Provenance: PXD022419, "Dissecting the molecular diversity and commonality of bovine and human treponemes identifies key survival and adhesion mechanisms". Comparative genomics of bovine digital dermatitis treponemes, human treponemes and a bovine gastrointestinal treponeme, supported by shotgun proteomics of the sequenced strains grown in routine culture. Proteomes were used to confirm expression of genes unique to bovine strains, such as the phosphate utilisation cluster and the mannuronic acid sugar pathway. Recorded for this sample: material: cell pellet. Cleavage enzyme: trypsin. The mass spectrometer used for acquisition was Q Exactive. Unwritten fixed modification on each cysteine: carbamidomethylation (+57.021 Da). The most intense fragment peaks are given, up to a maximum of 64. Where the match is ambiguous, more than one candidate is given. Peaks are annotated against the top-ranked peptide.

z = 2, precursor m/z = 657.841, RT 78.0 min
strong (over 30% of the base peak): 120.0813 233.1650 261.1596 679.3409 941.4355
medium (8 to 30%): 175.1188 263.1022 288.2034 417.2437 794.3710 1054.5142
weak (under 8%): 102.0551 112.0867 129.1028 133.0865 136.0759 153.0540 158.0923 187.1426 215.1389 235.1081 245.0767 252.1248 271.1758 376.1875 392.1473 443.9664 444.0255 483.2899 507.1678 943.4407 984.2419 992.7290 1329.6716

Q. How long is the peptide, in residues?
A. 10 amino acid residues.

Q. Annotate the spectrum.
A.
175.1188	y1 +R
288.2034	y2 +I
417.2437	y3 +E
679.3409	y5 +FD
794.3710	y6 +D
941.4355	y7 +F
1054.5142	y8 +I
261.1596	b2 +LF
158.0923	y1-NH3
271.1758	y2-NH3
233.1650	a2
235.1081	FD-CO internal
245.0767	DE internal
263.1022	FD internal
376.1875	IFD internal
392.1473	FDE internal
507.1678	DFDE internal
102.0551	immonium E
112.0867	immonium R-NH3
120.0813	immonium F

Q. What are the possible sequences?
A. LFIFDFDEIR, secure

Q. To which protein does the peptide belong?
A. Sporulation and cell division repeat protein (FUT82_16895, A0A0B7GXV9, Treponema phagedenis), residues 265 to 274.

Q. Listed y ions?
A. y1, y2, y3, y5, y6, y7 and y8.